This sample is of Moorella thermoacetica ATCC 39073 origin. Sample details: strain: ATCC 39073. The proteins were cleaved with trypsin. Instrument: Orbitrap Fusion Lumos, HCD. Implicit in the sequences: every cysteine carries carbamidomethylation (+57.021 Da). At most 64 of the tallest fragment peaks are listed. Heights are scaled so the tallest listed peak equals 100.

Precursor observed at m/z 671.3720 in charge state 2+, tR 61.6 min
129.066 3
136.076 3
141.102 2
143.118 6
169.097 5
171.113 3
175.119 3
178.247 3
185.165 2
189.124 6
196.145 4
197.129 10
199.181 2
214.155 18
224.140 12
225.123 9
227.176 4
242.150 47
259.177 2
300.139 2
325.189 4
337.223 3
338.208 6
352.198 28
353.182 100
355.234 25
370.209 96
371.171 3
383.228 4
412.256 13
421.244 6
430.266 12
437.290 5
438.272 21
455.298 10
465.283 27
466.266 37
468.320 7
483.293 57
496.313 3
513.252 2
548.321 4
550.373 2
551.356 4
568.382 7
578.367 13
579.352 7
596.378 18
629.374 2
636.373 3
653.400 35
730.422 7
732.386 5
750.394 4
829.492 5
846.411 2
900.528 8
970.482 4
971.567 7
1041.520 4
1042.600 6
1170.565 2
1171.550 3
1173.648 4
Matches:
* PAMAAAVTAGIVGGR (confidence 80%)
Observed mass: 1340.729 Da
Peak annotations: 900.528 is y10, 730.422 is y8, 971.567 is y11, 1042.600 is y12, 169.097 is b2, 829.492 is y9, 1173.648 is y13, 175.119 is y1, 371.171 is b4, 513.252 is b6, 300.139 is b3, 141.102 is a2, 629.374 is y7